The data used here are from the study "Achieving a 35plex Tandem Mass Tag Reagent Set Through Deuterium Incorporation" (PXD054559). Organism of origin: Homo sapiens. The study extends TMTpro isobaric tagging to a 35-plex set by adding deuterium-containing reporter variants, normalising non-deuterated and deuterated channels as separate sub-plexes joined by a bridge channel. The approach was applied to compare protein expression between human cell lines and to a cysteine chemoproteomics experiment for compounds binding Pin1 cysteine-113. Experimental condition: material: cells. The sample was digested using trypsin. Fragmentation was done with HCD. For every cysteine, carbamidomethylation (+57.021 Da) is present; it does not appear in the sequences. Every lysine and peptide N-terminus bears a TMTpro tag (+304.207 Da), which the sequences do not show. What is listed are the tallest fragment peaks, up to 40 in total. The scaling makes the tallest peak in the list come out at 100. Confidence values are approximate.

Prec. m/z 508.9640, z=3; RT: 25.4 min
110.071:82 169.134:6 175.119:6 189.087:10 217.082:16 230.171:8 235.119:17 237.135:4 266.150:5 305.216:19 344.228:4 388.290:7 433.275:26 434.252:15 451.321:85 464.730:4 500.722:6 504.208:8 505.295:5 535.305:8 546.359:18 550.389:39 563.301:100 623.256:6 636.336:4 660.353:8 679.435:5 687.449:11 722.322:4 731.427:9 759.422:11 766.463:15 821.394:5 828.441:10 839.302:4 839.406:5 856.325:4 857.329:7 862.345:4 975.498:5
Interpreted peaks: 189.09 (int(SE-CO)), 217.08 (int(SE)), 305.22 (tag ion), 433.28 (y5++), 451.32 (y1), 535.31 (a2), 550.39 (y2), 563.30 (b2), 660.35 (b3), 679.44 (y3), 731.43 (a4), 759.42 (b4), 766.46 (y4), 828.44 (b5-H2O), 975.50 (b6)
Candidates:
- EEPVSEVK: 0.99
Modified residues: only the fixed ones | Formula: C55[13C]14H115N11[15N]4O22 | Calculated mass: 1523.8692 Da | Backbone bonds with an ion: 6 of 7 | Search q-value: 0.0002 | Protein: Formin-binding protein 4 (FNBP4, Q8N3X1)